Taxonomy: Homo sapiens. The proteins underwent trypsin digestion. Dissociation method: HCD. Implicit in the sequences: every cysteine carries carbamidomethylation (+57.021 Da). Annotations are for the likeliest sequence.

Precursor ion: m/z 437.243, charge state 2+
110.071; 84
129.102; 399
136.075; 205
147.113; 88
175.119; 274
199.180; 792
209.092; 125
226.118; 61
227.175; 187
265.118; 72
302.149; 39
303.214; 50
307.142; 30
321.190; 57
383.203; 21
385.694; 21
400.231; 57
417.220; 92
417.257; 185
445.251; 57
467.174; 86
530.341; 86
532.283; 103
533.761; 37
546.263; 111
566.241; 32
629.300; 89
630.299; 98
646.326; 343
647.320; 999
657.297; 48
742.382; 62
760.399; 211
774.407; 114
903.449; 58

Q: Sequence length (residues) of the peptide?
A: 7 residues.

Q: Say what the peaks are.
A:
175.119 y1
199.180 a2
227.175 b2
265.118 y4-17^2+
417.220 y3
546.263 y4
629.300 y5-18
742.382 y6-18
760.399 y6

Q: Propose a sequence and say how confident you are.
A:
#1 LLTENQR (0.90)
#2 LLTQENR (0.10)
The fragments do not clearly separate these candidates.

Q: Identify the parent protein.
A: Probable helicase senataxin (SETX, Q7Z333), residues 1980 to 1986.